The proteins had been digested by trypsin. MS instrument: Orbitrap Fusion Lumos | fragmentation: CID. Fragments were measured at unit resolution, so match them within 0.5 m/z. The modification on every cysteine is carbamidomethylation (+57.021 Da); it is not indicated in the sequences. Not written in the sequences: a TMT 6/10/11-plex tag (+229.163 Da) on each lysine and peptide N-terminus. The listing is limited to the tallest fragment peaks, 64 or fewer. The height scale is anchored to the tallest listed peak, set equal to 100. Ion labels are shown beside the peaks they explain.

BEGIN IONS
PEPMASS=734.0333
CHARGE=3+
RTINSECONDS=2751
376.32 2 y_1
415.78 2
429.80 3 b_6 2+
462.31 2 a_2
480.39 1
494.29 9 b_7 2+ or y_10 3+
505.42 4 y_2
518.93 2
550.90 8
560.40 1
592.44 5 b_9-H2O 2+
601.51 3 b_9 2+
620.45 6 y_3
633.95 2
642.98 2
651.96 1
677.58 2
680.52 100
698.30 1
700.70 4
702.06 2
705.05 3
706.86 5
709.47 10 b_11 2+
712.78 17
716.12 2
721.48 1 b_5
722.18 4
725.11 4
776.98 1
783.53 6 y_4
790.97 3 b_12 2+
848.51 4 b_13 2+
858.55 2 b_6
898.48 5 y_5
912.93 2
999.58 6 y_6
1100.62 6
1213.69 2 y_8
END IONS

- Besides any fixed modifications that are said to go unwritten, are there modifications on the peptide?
  Yes. What should be reported: oxidation on M1.

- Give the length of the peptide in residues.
  Its length is 15 residues.

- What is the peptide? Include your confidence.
  M[Oxidation]ISSGHELTTDYDEK, probability 0.99

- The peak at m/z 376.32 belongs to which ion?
  The peak at m/z 376.32 is assigned to y_1, which represents the last residue (K), charge 1+.

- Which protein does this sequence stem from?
  Ubiquitin carboxyl-terminal hydrolase 34 (USP34, Q70CQ2), residues 1281 to 1295.

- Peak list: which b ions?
  b5, b6, b9, b11, b12 and b13.

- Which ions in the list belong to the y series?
  y1, y2, y3, y4, y5, y6 and y8.